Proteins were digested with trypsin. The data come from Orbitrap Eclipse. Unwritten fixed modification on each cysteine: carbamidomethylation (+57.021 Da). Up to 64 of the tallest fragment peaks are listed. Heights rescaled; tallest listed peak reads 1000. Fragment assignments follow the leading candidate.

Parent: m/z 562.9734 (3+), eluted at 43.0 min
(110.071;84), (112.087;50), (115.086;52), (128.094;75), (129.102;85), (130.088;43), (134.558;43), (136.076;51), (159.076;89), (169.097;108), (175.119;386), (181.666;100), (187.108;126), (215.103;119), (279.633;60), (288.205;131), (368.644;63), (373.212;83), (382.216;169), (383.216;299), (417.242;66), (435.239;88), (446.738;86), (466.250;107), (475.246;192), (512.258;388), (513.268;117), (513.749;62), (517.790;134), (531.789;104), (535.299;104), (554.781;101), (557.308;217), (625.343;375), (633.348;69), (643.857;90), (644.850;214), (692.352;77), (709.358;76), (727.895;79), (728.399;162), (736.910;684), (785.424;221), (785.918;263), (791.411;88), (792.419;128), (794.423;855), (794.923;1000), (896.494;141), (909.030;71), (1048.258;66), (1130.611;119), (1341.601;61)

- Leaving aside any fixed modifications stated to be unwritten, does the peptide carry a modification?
  No, there is none to report.

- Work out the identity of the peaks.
  y1 +R = 175.119 | y3 +AH = 383.216 | y4 +E = 512.258 | y5 +L = 625.343 | y8 +TGL = 896.494 | y10 +PH = 1130.611 | y11^2 +R = 643.857 | y13^2 +SV = 736.910 | y14^2 +D = 794.423 | b2 +VD = 215.103 | b5 +SVR = 557.308 | b7 +PH = 791.411 | b8^2 +T = 446.738 | b9^2 +G = 475.246 | b10^2 +L = 531.789 | y13-18^2 = 727.895 | y13-17^2 = 728.399 | y14-18^2 = 785.424 | y14-17^2 = 785.918 | a2 = 187.108 | internal TG = 159.076 | H immonium = 110.071 | R-17 immonium = 112.087 | y14^2 iso1 = 794.923

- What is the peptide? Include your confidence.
  VDSVRPHTGLLEAHR - 99%

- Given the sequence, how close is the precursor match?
  The m/z calculates to 562.9727, so the error is +1.3 ppm.

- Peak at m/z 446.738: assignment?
  What appears at m/z 446.738 is b8^2, namely the first 8 residues (VDSVRPHT), charge 2+.

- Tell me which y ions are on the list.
  y1, y3, y4, y5, y8, y10, y11, y13 and y14.

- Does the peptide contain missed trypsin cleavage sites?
  No missed sites.